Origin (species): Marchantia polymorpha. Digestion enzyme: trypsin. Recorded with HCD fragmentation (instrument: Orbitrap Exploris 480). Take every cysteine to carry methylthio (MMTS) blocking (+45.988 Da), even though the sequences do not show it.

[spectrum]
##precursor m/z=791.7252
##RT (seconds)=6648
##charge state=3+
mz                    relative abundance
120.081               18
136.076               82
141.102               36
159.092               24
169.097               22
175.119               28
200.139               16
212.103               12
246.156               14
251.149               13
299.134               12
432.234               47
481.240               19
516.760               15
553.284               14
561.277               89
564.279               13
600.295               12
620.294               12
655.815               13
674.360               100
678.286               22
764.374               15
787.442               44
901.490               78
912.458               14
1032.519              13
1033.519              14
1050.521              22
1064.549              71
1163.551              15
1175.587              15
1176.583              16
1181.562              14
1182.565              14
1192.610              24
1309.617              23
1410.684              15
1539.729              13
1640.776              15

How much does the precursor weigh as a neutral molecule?
Taking the proton mass 1.00728 off the m/z and then multiplying by 3 gives 2372.154 Da.

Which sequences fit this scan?
1. APNSILHTESMQYNLIEWAR (confidence 99%)

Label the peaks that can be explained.
175.12	y1 +R
246.16	y2 +A
432.23	y3 +W
561.28	y4 +E
674.36	y5 +I
787.44	y6 +L
901.49	y7 +N
1064.55	y8 +Y
1192.61	y9 +Q
1410.68	y11 +SM
1539.73	y12 +E
1640.78	y13 +T
169.10	b2 +AP
1050.52	b10
1181.56	b11 +M
1309.62	b12 +Q
1175.59	y9-NH3
1032.52	b10-H2O
516.76	b10-H2O++
1163.55	b11-H2O
141.10	a2
212.10	int PN
251.15	int LH
299.13	int PNS
481.24	int LHTE
136.08	imm. Y
159.09	imm. W
1033.52	b10-H2O 13C
1176.58	y9-NH3 13C
1182.57	b11 13C

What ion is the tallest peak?
Peak at m/z 674.360, assigned y5: the last 5 residues (IEWAR), charge 1+.

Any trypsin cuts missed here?
Count: 0.